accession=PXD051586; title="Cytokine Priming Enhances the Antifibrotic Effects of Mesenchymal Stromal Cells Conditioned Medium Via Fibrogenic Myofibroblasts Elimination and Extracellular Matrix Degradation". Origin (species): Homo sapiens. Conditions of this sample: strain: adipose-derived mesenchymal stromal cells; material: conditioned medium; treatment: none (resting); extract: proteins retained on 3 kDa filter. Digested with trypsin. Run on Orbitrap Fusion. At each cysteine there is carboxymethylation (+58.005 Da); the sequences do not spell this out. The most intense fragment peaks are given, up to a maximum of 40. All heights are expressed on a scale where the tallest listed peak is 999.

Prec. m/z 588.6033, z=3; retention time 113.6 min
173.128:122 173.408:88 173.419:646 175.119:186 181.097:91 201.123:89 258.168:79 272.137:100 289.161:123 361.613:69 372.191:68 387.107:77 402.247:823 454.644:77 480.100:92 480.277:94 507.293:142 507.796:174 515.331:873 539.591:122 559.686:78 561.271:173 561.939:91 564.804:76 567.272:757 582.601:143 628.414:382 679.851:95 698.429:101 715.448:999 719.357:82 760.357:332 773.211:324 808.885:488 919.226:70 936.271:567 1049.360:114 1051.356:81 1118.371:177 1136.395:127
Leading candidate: M[+15.9949]PCTEDYLSLILNR and a sodium ion in place of a proton (+21.982 Da), position not fixed by the fragments
Confidence: 0.85
Not ruled out: something unlisted, probability 0.15
Identified fragments: y6 at 715.448, y4 at 515.331, y3 at 402.247, precursor-CH4SO+++ at 567.272, b7 at 936.271, y13++ at 808.885, y5 at 628.414, y12++ at 760.357, b6 at 773.211, y1 at 175.119, b9-H2O at 1118.371, precursor-H2O+++ at 582.601, b9 at 1136.395, y2 at 289.161, internal-LS-CO at 173.128, y13+++ at 539.591, b8 at 1049.360, y6-NH3 at 698.429, y2-NH3 at 272.137, y11++ at 679.851, b2-CH4SO at 181.097, internal-LS at 201.123, y4++ at 258.168, y9++ at 564.804